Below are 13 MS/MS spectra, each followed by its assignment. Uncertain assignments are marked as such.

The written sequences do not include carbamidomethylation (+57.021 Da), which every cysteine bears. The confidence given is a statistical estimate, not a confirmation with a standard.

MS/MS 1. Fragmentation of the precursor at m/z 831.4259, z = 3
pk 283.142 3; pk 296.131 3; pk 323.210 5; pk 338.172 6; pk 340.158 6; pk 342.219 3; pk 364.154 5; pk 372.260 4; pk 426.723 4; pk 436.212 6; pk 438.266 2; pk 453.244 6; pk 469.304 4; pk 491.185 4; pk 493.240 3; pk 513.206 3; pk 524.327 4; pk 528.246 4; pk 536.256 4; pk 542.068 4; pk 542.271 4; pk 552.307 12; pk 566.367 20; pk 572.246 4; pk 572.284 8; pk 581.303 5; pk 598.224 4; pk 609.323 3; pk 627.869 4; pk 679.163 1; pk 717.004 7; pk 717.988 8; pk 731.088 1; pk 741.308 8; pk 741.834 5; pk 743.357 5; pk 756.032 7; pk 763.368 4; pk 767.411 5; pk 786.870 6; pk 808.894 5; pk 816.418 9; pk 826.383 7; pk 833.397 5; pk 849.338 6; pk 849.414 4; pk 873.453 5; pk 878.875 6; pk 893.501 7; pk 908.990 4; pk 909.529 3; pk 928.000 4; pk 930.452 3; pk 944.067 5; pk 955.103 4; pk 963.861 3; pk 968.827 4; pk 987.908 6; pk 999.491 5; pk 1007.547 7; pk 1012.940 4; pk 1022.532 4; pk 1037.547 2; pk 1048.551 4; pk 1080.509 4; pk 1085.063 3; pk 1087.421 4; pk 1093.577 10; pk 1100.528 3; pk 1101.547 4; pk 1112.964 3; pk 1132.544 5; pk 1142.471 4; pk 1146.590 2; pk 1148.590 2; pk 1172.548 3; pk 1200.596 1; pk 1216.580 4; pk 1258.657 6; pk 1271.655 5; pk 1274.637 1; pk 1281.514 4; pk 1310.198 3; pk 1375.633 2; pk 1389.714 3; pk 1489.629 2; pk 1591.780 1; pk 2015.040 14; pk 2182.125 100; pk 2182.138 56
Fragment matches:
372.26  y3 +PKK
566.37  y5 +PP
1037.55  y9
2182.13  y20
536.26  b5
763.37  b7 +NI
283.14  a2
453.24  int(PAGNI)
Likeliest peptide: YFPAGNIVNQGFFEENVPPPKK
Assignment confidence: 0.90
Runners-up: none
Chemical formula: C118H170N28O32; Precursor neutral mass: 2491.256 Da

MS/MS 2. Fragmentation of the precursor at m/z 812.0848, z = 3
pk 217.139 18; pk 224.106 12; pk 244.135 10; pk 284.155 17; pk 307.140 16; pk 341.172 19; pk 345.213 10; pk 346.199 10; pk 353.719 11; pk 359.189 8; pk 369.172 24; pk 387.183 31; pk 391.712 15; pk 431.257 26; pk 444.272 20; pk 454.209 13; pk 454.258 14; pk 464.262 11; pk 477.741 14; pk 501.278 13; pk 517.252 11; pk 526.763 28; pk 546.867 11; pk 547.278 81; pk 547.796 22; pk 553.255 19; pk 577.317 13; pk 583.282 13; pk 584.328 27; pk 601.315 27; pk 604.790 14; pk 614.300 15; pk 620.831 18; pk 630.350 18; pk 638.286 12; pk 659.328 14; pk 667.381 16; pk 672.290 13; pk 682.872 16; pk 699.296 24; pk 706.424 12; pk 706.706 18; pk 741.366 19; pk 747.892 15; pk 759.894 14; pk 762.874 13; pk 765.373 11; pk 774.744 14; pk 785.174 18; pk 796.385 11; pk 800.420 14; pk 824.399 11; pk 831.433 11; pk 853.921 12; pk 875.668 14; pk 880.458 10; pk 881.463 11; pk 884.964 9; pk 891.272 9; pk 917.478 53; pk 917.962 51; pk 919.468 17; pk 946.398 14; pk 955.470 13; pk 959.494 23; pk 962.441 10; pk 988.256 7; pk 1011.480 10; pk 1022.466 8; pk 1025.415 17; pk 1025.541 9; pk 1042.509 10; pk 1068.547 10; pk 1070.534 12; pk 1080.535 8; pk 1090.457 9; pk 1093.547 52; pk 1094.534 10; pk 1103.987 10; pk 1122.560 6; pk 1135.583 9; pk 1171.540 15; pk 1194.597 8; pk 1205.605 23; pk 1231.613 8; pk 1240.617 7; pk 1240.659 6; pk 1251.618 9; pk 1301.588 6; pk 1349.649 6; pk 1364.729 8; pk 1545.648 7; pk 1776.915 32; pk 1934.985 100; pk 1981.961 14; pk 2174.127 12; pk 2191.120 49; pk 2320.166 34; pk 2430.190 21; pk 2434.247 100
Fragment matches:
431.26  y5
667.38  y7 +VH
391.71  y8(2+) +D
1093.55  y11 +PDV
547.28  y11(2+)
1194.60  y12 +T
1251.62  y13 +G
1364.73  y14 +I
682.87  y14(2+)
1776.92  y18
917.48  y19(2+) +G
1934.99  y20 +T
387.18  b4
601.32  b6 +IT
1070.53  b11
1240.66  b13 +IG
2174.13  b22
831.43  y17-18(2+)
880.46  y18-17(2+)
959.49  y20-17(2+)
369.17  b4-18
824.40  b9-18
1135.58  b24-18(2+)
359.19  a4
2434.25  p
Likeliest peptide: IEGSITGPSVEIGTPDVDVHGLGGK
Assignment confidence: 0.99
Runners-up: none
Chemical formula: C105H172N28O38; Precursor neutral mass: 2433.233 Da

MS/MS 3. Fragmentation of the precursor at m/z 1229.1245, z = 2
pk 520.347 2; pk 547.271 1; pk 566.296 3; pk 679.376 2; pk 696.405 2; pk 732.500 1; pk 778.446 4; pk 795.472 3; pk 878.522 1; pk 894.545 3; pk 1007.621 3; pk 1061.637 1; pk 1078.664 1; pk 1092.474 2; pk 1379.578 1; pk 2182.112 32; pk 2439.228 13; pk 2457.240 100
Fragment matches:
547.27  y5
1092.47  y10
1379.58  y13 +SAE
2182.11  y21
696.41  b6
795.47  b7 +V
894.55  b8 +V
1007.62  b9 +L
1078.66  b10 +A
566.30  b5-17
679.38  b6-17
778.45  b7-17
1061.64  b10-17
2457.24  p
520.35  int(PPILV)
Likeliest peptide: QFPPILVVLASAESEDDVEEAAK
Assignment confidence: 0.90
Runners-up: none
Chemical formula: C109H173N25O39; Precursor neutral mass: 2456.234 Da

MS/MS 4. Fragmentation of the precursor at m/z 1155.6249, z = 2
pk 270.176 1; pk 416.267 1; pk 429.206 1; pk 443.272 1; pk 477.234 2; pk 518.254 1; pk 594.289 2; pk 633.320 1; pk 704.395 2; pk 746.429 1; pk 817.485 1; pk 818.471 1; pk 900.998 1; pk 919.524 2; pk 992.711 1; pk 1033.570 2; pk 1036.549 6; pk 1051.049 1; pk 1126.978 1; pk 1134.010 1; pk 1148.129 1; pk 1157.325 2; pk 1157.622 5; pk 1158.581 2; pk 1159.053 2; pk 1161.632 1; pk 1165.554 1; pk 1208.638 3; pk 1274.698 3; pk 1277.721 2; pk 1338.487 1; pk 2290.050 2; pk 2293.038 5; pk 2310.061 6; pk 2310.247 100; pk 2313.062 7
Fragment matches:
594.29  y5
1036.55  y9
704.40  b6
817.49  b7 +I
1033.57  b9 +TD
1161.63  b10 +Q
1274.70  b11 +I
901.00  b16-17(2+)
2310.25  p
Likeliest peptide: VKDVYVITDQIPVFVTMSQK
Assignment confidence: 0.90
Runners-up: none
Chemical formula: C106H172N24O31S; Precursor neutral mass: 2309.235 Da

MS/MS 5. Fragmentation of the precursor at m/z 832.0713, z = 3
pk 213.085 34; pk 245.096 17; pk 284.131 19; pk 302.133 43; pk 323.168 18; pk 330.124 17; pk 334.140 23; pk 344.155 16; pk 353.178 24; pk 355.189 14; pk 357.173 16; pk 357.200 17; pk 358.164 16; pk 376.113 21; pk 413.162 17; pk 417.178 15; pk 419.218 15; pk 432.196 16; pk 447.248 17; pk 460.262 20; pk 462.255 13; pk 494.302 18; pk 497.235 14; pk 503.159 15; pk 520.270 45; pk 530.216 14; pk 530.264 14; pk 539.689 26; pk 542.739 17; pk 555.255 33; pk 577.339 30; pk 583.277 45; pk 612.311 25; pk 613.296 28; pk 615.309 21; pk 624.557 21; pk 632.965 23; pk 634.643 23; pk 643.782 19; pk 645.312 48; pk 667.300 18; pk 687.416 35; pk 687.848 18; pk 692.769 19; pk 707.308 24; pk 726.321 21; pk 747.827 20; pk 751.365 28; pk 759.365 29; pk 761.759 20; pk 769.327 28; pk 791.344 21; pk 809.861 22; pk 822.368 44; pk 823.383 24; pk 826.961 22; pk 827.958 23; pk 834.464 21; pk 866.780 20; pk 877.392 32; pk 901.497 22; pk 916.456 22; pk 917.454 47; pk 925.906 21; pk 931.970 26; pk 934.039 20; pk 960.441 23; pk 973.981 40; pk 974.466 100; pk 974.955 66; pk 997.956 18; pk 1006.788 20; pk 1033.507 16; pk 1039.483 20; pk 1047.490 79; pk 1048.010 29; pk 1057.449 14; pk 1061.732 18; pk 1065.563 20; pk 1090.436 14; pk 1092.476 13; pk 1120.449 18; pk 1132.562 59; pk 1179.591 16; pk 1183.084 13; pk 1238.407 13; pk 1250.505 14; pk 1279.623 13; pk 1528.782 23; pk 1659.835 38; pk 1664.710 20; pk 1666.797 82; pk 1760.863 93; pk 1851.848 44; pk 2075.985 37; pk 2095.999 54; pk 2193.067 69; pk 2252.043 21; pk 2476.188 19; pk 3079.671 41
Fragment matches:
577.34  y5
1528.78  y13
1659.84  y14 +M
1760.86  y15 +T
916.46  y16(2+) +A
973.98  y17(2+) +D
1047.49  y18(2+) +F
2193.07  y19 +V
1132.56  y20(2+) +A
1183.08  y21(2+) +T
302.13  b3 +ETA
2075.99  y18-18
213.09  b2-18
530.26  b5-18
334.14  int(FDA)
Likeliest peptide: ETAVFDATMICSGHHIFPHVPK
Assignment confidence: 0.90
Runners-up: none
Chemical formula: C112H168N30O31S2; Precursor neutral mass: 2493.192 Da

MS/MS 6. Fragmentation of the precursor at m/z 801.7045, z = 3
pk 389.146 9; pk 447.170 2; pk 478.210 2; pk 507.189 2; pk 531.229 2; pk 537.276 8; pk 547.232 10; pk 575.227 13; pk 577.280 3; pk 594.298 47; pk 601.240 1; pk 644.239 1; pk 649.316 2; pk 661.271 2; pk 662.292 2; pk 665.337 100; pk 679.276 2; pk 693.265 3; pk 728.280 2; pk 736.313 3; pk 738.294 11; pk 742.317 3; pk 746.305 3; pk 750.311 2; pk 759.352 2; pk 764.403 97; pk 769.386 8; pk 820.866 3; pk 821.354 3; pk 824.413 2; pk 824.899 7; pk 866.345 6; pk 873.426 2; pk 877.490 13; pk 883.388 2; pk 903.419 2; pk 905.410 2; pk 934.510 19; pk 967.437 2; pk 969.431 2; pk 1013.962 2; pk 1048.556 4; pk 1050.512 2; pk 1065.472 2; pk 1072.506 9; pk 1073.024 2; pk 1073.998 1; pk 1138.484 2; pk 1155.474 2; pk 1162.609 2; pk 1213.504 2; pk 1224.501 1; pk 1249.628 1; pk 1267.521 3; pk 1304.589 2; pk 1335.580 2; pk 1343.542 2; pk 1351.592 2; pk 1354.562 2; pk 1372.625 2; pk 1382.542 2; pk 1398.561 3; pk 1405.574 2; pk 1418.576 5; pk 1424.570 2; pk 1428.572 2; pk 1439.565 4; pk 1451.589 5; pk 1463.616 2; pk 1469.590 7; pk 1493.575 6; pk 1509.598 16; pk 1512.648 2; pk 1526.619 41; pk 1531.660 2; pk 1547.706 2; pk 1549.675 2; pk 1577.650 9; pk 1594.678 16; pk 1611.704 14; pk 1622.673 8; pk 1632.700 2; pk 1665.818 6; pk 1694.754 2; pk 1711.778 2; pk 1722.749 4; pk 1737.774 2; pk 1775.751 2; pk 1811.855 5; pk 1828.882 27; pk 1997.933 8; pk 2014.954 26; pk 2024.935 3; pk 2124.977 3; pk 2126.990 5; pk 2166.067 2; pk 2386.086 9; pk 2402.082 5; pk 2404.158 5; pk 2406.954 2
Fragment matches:
537.28  y4
594.30  y5 +G
665.34  y6 +A
764.40  y7 +V
877.49  y8 +L
934.51  y9 +G
1048.56  y10 +N
1162.61  y11 +N
1249.63  y12 +S
769.39  y14(2+) +KC
1665.82  y15 +Q
1828.88  y16 +Y
2014.95  y17 +W
1072.51  y18(2+) +E
389.15  b4
575.23  b5 +W
738.29  b6 +Y
866.35  b7 +Q
1469.59  b12
1526.62  b13 +G
905.41  b16(2+) +LVA
577.28  y5-17
824.41  y15-18(2+)
824.90  y15-17(2+)
1811.86  y16-17
1997.93  y17-17
2126.99  y18-17
1224.50  b10-17
1451.59  b12-18
1509.60  b13-17
1622.67  b14-17
547.23  a5
447.17  int(MEW)
478.21  int(WYQ)
Likeliest peptide: AGMEWYQKCSNNGLVAGFQSR
Assignment confidence: 0.99
Runners-up: none
Chemical formula: C103H155N31O32S2; Precursor neutral mass: 2402.092 Da

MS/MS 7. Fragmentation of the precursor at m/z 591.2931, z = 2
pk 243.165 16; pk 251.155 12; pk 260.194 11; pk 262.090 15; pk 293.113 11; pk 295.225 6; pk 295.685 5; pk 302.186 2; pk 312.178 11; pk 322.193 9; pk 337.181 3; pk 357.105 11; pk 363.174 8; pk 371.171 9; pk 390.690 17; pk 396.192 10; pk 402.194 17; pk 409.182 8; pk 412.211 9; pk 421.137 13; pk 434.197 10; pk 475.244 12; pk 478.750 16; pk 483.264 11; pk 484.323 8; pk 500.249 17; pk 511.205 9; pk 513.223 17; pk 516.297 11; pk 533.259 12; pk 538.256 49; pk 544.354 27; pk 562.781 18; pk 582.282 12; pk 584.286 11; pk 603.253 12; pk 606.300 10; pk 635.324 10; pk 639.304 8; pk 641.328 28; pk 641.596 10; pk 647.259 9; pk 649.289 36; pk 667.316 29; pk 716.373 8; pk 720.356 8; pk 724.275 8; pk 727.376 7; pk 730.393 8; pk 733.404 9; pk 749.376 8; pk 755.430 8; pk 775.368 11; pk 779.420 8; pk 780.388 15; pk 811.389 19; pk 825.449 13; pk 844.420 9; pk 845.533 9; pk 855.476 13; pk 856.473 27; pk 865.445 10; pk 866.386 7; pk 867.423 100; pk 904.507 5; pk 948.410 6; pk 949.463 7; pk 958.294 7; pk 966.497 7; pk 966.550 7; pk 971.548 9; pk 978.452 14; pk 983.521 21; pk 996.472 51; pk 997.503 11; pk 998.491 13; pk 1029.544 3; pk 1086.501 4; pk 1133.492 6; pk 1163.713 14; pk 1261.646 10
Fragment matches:
322.19  y2 +FR
538.26  y4 +SE
667.32  y5 +E
780.39  y6 +L
867.42  y7 +S
996.47  y8 +E
562.78  y9(2+) +K
402.19  b4
434.20  y3-17
649.29  y5-18
978.45  y8-18
582.28  p-18(2+)
Likeliest peptide: GKESLESEFR
Assignment confidence: 0.99
Runners-up: none
Chemical formula: C50H80N14O19; Precursor neutral mass: 1180.572 Da

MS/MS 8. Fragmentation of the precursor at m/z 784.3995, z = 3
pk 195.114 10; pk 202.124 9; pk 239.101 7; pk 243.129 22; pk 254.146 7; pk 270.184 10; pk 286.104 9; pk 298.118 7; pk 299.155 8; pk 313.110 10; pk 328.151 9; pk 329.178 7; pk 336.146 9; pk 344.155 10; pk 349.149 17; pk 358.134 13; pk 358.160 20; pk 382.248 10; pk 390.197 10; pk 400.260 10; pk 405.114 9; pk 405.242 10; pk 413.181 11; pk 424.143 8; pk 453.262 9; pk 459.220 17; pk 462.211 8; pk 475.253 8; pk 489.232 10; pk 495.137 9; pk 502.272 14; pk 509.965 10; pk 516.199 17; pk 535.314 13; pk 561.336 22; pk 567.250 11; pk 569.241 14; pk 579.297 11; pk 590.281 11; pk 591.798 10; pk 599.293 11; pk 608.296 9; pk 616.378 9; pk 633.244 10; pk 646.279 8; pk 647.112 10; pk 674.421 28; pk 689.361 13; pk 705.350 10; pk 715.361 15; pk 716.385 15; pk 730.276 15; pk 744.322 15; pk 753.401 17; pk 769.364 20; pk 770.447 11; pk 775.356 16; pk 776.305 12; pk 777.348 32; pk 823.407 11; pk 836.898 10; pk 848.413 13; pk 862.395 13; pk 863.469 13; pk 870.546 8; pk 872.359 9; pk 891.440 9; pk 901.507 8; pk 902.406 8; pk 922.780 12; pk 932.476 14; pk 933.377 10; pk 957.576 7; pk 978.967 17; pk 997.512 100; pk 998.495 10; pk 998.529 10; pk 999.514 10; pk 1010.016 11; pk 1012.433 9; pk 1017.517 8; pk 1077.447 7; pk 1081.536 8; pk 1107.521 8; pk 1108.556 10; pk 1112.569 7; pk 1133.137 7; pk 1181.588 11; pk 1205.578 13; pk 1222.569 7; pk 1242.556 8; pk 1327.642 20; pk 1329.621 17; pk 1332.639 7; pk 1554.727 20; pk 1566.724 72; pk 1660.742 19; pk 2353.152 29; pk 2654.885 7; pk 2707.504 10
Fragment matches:
777.35  y5
502.27  y7(2+) +LI
1205.58  y9 +DS
775.36  y12(2+) +QTD
561.34  b5
674.42  b6 +I
1010.02  b17(2+)
1660.74  y13-17
Likeliest peptide: KGLVYIQQTDDSLIHFCWK
Assignment confidence: 0.90
Runners-up: none
Chemical formula: C108H163N27O30S; Precursor neutral mass: 2350.177 Da

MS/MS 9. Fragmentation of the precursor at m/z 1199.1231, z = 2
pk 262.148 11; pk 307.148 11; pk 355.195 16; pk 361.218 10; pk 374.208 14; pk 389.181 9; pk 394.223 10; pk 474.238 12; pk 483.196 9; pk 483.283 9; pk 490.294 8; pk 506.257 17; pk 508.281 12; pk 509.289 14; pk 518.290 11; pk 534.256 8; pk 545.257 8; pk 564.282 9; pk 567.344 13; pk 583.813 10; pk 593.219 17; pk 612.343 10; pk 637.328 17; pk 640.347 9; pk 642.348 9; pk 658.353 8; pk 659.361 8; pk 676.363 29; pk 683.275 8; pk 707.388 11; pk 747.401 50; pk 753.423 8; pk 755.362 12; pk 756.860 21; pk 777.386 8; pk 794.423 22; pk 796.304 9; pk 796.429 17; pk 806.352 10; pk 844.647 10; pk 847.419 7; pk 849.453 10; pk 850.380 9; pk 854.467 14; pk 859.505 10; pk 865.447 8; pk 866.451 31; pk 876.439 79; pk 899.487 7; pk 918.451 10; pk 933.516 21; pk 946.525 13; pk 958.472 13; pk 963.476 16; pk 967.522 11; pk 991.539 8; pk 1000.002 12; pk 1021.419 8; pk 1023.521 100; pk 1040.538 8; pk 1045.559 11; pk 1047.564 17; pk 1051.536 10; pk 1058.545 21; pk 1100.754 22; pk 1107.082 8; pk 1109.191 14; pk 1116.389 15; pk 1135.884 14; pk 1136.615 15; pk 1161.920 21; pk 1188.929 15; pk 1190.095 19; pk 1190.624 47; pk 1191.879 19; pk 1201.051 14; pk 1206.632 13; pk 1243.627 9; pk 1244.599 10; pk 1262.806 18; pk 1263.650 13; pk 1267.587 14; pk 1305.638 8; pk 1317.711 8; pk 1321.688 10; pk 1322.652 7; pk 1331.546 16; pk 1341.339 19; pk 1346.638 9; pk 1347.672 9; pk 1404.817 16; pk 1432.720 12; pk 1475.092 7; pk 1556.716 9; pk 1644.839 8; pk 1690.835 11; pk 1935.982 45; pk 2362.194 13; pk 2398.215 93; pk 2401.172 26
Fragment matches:
262.15  y2 +SR
361.22  y3 +V
508.28  y4 +F
707.39  y6 +AQ
794.42  y7 +S
865.45  y8 +A
1023.52  y10 +GT
1136.62  y11 +L
1321.69  y13 +QG
1935.98  y19
676.36  b7
747.40  b8 +A
876.44  b9 +E
963.48  b10 +S
1690.84  b18
777.39  y7-17
658.35  b7-18
1058.55  b11-18
1243.63  b13-18
1244.60  b13-17
1190.62  p-17(2+)
Likeliest peptide: SFAVGTLAESIQGLGTASAQFVSR
Assignment confidence: 0.99
Runners-up: none
Chemical formula: C105H169N29O35; Precursor neutral mass: 2396.232 Da

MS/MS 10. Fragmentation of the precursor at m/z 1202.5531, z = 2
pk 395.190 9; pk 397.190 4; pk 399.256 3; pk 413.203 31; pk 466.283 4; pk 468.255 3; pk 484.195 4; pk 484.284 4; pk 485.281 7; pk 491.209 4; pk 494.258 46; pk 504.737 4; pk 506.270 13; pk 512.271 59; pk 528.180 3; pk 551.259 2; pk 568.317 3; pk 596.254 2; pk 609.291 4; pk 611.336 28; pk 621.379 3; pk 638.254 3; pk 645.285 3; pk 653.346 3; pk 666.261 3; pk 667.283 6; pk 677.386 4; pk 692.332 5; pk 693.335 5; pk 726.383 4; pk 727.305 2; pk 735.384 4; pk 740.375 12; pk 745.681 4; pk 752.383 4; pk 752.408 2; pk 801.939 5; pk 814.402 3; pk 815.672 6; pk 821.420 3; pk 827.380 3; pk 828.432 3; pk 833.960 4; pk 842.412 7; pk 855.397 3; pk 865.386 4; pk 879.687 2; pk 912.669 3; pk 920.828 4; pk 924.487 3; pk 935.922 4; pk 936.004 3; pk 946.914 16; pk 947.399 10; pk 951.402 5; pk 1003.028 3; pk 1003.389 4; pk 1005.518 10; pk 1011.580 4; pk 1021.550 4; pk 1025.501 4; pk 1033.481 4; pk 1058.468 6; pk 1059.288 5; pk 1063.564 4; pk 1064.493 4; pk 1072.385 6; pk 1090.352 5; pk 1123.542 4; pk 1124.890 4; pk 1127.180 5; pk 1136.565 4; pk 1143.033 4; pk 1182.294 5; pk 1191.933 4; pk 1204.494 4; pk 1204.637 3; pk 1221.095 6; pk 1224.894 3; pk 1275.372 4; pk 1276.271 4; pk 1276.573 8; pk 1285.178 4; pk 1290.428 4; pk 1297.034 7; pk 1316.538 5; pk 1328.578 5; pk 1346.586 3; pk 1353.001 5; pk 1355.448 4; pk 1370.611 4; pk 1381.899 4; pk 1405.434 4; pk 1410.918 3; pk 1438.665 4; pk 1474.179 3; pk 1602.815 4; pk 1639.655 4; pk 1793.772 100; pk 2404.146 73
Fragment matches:
506.27  y4
653.35  y5 +F
740.38  y6 +S
855.40  y7 +D
1793.77  y16
946.91  y17(2+) +V
413.20  b4
512.27  b5 +V
611.34  b6 +V
1064.49  y10-64
395.19  b4-18
494.26  b5-18
Likeliest peptide: (-17.03)-QTVTVVPGGCFFASDDSFAM(+15.99)IR
Assignment confidence: 0.90
Runners-up: none
Chemical formula: C106H158N26O34S2; Precursor neutral mass: 2403.092 Da

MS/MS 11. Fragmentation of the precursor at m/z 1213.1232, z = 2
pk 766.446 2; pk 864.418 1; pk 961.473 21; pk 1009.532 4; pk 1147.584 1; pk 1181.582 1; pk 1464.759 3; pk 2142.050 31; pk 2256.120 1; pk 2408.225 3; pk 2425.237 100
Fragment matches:
864.42  y7
961.47  y8 +P
1147.58  y10 +SV
2142.05  y20
766.45  b8
1009.53  b10 +NE
1464.76  b15
2425.24  p
Likeliest peptide: GLIPGSLQNEPTASVPPQSDVYR
Assignment confidence: 0.90
Runners-up: none
Chemical formula: C106H169N29O36; Precursor neutral mass: 2424.232 Da

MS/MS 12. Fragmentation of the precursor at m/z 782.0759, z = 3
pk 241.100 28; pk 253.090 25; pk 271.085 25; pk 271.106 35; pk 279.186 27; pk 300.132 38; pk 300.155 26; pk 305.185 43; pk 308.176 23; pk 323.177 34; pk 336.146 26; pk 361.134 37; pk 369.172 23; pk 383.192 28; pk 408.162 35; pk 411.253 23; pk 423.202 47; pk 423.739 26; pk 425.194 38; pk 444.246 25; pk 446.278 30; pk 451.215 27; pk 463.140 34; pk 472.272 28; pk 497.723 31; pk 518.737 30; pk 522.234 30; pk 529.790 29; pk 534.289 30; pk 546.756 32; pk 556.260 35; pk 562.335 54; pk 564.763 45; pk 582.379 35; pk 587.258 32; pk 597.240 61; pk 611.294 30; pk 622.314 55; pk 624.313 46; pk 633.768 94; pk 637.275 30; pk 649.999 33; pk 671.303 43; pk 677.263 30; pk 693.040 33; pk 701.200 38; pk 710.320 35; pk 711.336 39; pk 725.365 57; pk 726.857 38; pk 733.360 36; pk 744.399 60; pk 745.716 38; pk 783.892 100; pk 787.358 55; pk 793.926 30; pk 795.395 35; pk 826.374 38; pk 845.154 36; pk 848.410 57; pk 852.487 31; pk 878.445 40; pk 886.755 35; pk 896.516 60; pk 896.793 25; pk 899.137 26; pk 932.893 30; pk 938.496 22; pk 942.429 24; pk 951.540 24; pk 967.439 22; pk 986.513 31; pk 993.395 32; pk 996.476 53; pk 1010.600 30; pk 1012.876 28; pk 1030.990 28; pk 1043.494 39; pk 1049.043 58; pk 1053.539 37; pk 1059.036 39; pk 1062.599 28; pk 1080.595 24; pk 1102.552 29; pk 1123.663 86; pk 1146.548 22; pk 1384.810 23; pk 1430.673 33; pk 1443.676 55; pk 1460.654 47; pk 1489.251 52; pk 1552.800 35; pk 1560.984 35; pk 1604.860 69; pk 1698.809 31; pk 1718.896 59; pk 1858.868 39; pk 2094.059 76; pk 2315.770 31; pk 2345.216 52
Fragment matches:
896.52  y8
1123.66  y10 +QV
562.34  y10(2+)
2094.06  y18
308.18  b3 +LHG
710.32  b6 +CLE
611.29  b10(2+)
1430.67  b12-18
942.43  b16-17(2+)
Likeliest peptide: LHGCLEHLFNQVDSIHALLK
Assignment confidence: 0.40
Runners-up: other, probability 0.60
Precursor neutral mass: 2343.206 Da

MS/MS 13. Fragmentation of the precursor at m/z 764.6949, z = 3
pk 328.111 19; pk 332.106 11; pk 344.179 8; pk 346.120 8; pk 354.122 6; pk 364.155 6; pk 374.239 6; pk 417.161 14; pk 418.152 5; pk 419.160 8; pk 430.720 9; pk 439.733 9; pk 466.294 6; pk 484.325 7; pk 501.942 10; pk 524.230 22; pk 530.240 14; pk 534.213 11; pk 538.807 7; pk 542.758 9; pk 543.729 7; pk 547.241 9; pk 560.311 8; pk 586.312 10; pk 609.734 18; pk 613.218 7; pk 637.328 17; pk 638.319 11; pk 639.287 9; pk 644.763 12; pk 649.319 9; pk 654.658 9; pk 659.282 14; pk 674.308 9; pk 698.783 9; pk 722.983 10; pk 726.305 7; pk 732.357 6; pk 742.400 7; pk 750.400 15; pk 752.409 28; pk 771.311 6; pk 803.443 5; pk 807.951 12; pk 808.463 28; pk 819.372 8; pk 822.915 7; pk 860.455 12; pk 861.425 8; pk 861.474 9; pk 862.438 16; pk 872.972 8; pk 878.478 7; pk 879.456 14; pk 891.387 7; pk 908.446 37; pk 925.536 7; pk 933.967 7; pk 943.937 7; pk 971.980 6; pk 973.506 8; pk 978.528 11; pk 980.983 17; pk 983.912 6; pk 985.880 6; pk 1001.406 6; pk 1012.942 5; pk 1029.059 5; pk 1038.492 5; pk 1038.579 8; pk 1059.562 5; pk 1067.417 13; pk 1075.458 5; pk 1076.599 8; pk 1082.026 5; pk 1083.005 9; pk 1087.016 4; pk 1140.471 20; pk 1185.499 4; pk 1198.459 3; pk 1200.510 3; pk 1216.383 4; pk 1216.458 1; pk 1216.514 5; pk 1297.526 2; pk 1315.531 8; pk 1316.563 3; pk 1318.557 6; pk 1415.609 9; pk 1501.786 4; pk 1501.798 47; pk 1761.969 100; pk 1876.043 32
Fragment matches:
524.23  y4
637.33  y5 +I
750.40  y6 +L
878.48  y7 +Q
439.73  y7(2+)
1076.60  y9 +VV
538.81  y9(2+)
980.98  y17(2+)
1038.49  y18(2+) +D
1082.03  y19(2+) +S
332.11  b3 +ESD
1216.46  b11
1315.53  b12 +V
860.46  y7-18
861.43  y7-17
1059.56  y9-17
822.92  y14-17(2+)
971.98  y17-18(2+)
613.22  b6-18
1067.42  b10-18
534.21  b10-18(2+)
1198.46  b11-18
1297.53  b12-18
819.37  b15-18(2+)
Likeliest peptide: ESDPSDPNKDMVVQLIDDFK
Assignment confidence: 0.90
Runners-up: none
Chemical formula: C98H154N24O37S; Precursor neutral mass: 2291.063 Da

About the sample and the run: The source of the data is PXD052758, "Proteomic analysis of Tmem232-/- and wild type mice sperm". Taxonomy: Mus musculus. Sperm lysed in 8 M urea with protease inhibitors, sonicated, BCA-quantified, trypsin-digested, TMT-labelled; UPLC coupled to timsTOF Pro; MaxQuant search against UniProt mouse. Proteolysis: trypsin. Spectra from timsTOF Pro. Charge deconvolution was applied to those fragments whose charge was readable.